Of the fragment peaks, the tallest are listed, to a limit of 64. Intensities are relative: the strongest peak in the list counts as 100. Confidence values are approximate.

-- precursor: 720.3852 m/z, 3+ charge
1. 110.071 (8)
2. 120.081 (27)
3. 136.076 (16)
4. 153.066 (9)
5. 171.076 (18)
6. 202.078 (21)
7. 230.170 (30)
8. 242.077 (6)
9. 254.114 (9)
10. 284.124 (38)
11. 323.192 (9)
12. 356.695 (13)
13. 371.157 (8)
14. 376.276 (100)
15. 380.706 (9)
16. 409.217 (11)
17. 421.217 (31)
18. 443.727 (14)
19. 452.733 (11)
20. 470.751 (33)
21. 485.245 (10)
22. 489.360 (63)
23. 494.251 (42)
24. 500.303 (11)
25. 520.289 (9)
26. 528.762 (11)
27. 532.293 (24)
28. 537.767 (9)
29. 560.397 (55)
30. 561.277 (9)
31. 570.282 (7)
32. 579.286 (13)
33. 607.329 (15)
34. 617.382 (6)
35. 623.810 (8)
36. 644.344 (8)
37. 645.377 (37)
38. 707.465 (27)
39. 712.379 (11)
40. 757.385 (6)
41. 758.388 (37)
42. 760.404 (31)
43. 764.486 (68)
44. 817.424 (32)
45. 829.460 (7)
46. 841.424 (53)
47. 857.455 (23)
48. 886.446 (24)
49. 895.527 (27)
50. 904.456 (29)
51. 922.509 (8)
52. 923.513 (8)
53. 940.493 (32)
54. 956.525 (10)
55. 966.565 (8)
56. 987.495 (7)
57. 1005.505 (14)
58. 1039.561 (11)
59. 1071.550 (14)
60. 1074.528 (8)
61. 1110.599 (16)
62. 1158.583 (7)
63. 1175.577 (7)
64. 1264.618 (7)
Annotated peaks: y1 +K[+229.1629] = 376.28; y2 +I = 489.36; y3 +A = 560.40; y4 +F = 707.47; y5 +G = 764.49; y6 +M = 895.53; y7 +A = 966.57; b4 = 532.29; b5 +I = 645.38; b6 +D = 760.40; b7 +G = 817.42; b8 +S = 904.46; b9 +T = 1005.51; b12 +STA = 1264.62; b9-H2O = 987.50; b10-H2O = 1074.53; b11-H2O = 1175.58; a5 = 617.38; imm F = 120.08; intact tag = 230.17
Possible identities:
1) [+229.1629]-GTSGIDGSTSTAMGFAIK[+229.1629]	99%
Chemical formula: C87[13C]8H157N21[15N]2O31S; Calculated mass: 2158.1346 Da; Mass error: -0.4 ppm; Explained intensity: 47%; Bonds covered: 13 of 17; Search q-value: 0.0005; Observed mass: 2158.134 Da; Order taken from the database: G1-G4, S10-T11

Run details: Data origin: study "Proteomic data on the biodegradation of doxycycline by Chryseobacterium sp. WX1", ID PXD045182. Organism(s): Chryseobacterium sp. P567. Conditions of this sample: strain: WX1; material: cells; time: 24 h; medium: doxycycline degradation medium. The peptides come from proteins digested with trypsin. Recorded with HCD fragmentation (instrument: Orbitrap Exploris 480).